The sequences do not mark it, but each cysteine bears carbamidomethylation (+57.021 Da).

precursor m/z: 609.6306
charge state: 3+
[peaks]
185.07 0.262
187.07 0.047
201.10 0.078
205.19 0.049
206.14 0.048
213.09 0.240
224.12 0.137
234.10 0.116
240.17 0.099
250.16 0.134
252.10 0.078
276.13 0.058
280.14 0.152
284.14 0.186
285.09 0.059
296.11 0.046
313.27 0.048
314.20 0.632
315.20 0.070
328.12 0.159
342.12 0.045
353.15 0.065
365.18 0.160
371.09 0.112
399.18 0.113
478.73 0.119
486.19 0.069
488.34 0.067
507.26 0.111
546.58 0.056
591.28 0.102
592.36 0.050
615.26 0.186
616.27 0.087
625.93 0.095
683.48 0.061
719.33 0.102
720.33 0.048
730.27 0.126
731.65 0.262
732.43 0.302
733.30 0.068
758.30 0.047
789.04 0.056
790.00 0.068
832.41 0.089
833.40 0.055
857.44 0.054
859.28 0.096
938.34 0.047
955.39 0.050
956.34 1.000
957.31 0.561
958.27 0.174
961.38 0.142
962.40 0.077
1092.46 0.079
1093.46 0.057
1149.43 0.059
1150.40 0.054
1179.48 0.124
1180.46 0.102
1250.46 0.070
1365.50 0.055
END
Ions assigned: 185.07 y1, 250.16 b2, 296.11 y2-H2O, 314.20 y2, 365.18 b3, 478.73 y7++, 546.58 y8++, 615.26 y4, 616.27 y4 M+1, 625.93 y10++, 683.48 y11++, 730.27 y5, 731.65 y12++, 857.44 y14++, 859.28 y6, 938.34 y7-H2O, 956.34 y7, 957.31 y7 M+1, 1092.46 y8, 1093.46 y8 M+1, 1179.48 y9, 1180.46 y9 M+1, 1250.46 y10, 1365.50 y11
Candidate: IK[+8.0142]DPDASK[+8.0142]PEDWDER[+10.0083] (0.99)
Calculated mass: 1825.8693 Da
Precursor error: +0.4 ppm
Bond coverage: 13 of 14

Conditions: The sample analysed here came from Homo sapiens. What were the spectra measured on? Orbitrap Fusion. Fragment masses are of low resolution, good to about 0.5 m/z.